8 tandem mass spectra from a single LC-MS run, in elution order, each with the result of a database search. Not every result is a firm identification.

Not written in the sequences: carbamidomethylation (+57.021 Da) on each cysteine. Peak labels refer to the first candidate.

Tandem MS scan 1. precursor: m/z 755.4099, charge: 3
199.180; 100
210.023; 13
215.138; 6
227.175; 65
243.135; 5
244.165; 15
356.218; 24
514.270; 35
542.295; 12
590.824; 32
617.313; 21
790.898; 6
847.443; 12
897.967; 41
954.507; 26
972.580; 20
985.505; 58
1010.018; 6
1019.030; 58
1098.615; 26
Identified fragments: 244.165 = y2 +PK | 1098.615 = y10 | 790.898 = y14^2+ | 847.443 = y15^2+ +L | 897.967 = y16^2+ +T | 954.507 = y17^2+ +L | 1019.030 = y18^2+ +E | 227.175 = b2 +LL | 356.218 = b3 +E | 1010.018 = y18-H2O^2+ | 199.180 = a2 | 215.138 = int(LT) | 243.135 = int(LE)
Call: LLELTLTDHEPAEKTQVTPK selected as M+1 90%
Molecular formula: C100H167N25O34 | Protein's organism: Pseudomonas putida | Observed mass: 2263.208 Da (M+1 peak)

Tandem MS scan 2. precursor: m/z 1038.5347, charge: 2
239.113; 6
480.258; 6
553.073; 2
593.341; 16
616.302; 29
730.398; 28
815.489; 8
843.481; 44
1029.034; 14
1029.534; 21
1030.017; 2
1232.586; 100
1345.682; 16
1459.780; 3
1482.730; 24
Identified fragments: 616.302 = y5 | 1232.586 = y10 | 1345.682 = y11 +I | 1482.730 = y12 +H | 239.113 = b2 +HT | 480.258 = b4 +IQ | 593.341 = b5 +L | 730.398 = b6 +H | 843.481 = b7 +I | 1459.780 = b12 | 815.489 = a7 | 1029.034 = precursor-H2O^2+ | 1029.534 = precursor-NH3^2+
Call: HTIQLHIPYLQDSPQER selected as M+1 90%
Molecular formula: C92H143N27O28 | Protein's organism: Pseudomonas putida | Observed mass: 2075.055 Da (M+1 peak)

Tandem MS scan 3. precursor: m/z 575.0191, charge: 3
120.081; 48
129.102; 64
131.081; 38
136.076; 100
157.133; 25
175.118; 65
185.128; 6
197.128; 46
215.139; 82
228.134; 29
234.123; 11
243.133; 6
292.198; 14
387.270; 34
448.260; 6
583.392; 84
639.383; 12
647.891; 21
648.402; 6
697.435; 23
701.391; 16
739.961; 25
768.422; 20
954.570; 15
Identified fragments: 175.118 = y1 +R | 387.270 = y3 +VL | 583.392 = y5 +PV | 292.198 = y5^2+ | 697.435 = y6 +N | 954.570 = y8 +EK | 647.891 = y11^2+ +NLL | 739.961 = y13^2+ +AL | 243.133 = b2 +EL | 639.383 = y11-NH3^2+ | 215.139 = a2 | 157.133 = int(LA-CO) | 185.128 = int(LA) | 197.128 = int(PV) | 228.134 = int(LN)
Call: ELALNLLEKNPVVLR selected as M+2 99%
Molecular formula: C78H137N21O22 | Protein's organism: Pseudomonas putida | Observed mass: 1722.035 Da (M+2 peak)

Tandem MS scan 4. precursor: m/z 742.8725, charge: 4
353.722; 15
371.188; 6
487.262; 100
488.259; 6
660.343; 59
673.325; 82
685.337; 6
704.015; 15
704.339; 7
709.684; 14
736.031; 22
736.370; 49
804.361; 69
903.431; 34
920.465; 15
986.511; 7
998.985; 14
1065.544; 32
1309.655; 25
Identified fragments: 487.262 = y5 | 673.325 = y7 +GE | 804.361 = y8 +M | 903.431 = y9 +V | 371.188 = b4 | 685.337 = int(PRPGYN)
Call: AVEALQFGVAMPRPGYNVYVMGEPGTGR selected as M+2 50% / AVEALQFGVAM(+15.99)PRPGYNVFVMGEPGTGR selected as M+2 5%
Observed mass: 2967.461 Da (M+2 peak)

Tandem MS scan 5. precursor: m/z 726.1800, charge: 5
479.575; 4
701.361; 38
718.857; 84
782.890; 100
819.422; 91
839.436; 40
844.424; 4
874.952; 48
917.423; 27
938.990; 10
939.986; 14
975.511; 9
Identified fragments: 701.361 = y13^2+ | 782.890 = y14^2+ +Y | 839.436 = y15^2+ +L | 874.952 = y16^2+ +A | 938.990 = y17^2+ +Q | 819.422 = b15^2+ | 939.986 = b17^2+ +IQ | 975.511 = b18^2+ +A
Call: IKDLPADKQAEIEADIQALYAERPALAMVNSDK 55%
Observed mass: 3625.864 Da

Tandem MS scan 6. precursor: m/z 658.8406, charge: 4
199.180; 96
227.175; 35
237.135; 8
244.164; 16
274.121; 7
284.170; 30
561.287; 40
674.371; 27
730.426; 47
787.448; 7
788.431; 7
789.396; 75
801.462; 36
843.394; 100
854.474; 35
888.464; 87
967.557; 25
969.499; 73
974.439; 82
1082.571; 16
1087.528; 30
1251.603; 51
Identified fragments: 284.170 = y2 +HK | 730.426 = y6 | 801.462 = y7 +A | 1251.603 = y11 | 227.175 = b2 +IL | 854.474 = b8 | 967.557 = b9 +L | 199.180 = a2
Call: ILELDRGGLIDWN(+0.98)GDYASFLVHK 90%
Molecular formula: C121H182N30O36 | Protein's organism: Pseudomonas putida | Observed mass: 2631.333 Da

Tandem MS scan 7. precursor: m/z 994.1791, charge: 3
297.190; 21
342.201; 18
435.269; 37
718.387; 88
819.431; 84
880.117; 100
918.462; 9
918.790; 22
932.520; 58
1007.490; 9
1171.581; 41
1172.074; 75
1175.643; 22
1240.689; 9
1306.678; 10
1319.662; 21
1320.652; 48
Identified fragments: 435.269 = y3 +FIR | 718.387 = y6 +PAD | 819.431 = y7 +T | 932.520 = y8 +L | 1175.643 = y10 +DK | 1306.678 = y11 +M | 1171.581 = y20^2+ | 1319.662 = y23^2+ +PAK | 880.117 = y23^3+ | 342.201 = b3 +ILD | 297.190 = int(PAK) | 1172.074 = y20^2+ M+1
Call: ILDPAKTEVAFNSTWMDKLTPADFIR selected as M+1 85%
Molecular formula: C136H211N33O40S | Protein's organism: Pseudomonas putida | Observed mass: 2979.515 Da (M+1 peak)

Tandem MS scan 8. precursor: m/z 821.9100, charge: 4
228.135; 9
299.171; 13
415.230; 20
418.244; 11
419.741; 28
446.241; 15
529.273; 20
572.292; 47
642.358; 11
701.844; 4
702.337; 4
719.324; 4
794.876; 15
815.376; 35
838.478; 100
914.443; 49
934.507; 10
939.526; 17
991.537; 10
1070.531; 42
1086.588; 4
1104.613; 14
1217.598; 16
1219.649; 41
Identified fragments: 572.292 = y4 | 815.376 = y6 +NE | 914.443 = y7 +V | 1070.531 = y9 +GV | 1217.598 = y10 +F | 701.844 = y13^2+ +GGA | 794.876 = y15^2+ +DA | 934.507 = b8 | 991.537 = b9 +G | 1104.613 = b10 +L | 1219.649 = b11 +D
Call: ALWIAHELGLDFESIDAGGAFGVVNEPHYR selected as M+1 90%
Molecular formula: C151H219N39O44 | Protein's organism: Pseudomonas putida | Observed mass: 3283.611 Da (M+1 peak)

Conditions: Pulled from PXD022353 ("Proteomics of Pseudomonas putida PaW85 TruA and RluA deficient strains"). Source organism: Pseudomonas putida KT2440. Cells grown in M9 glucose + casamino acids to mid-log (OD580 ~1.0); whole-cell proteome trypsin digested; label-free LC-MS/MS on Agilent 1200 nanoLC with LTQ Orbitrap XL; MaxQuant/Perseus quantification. The sample: strain: PaW85 (KT2440 isogenic); material: whole cells; genotype: wild type; medium: M9 glucose + casamino acids; time: mid-log phase. The peptides result from digestion with trypsin. The data come from LTQ Orbitrap XL.